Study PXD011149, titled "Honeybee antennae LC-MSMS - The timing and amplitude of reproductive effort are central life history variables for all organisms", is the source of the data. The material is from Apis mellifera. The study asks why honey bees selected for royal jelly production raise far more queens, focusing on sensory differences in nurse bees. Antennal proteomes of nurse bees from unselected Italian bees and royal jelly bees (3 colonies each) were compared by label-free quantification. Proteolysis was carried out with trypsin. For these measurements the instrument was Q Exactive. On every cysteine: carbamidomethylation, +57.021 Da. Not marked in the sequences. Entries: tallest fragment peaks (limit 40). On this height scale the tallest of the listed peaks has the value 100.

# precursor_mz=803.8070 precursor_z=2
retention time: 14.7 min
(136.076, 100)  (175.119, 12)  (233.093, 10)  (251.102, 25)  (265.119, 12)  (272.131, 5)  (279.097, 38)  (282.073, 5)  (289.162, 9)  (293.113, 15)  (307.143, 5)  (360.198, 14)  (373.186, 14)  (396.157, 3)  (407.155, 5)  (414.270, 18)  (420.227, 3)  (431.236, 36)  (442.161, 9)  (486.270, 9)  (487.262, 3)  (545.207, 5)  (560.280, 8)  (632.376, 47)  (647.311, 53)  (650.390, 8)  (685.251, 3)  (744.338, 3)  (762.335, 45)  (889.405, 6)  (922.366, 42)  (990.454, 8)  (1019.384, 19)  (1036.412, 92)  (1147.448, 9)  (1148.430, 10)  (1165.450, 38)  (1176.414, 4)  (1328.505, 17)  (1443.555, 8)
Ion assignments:
175.119 → y1 +R
289.162 → y2 +N
360.198 → y3 +A
431.236 → y4 +A
560.280 → y5 +E
647.311 → y6 +S
762.335 → y7 +D
922.366 → y8 +C
1036.412 → y9 +N
1165.450 → y10 +E
1328.505 → y11 +Y
1443.555 → y12 +D
279.097 → b2 +YD
442.161 → b3 +Y
685.251 → b5 +EN
272.131 → y2-NH3
1019.384 → y9-NH3
1147.448 → y10-H2O
1148.430 → y10-NH3
251.102 → a2
265.119 → int(YE-CO)
293.113 → int(YE)
407.155 → int(YEN)
136.076 → imm(Y)
Rank 1: YDYENCDSEAANR
P(correct): 99%
PTMs: only the fixed ones
Elemental formula: C64H91N19O28S
From protein: phosphoglucomutase (alpha-D-glucose-1,6-bisphosphate-dependent) (411897, A0A7M7TF99)
Position in protein: 429-441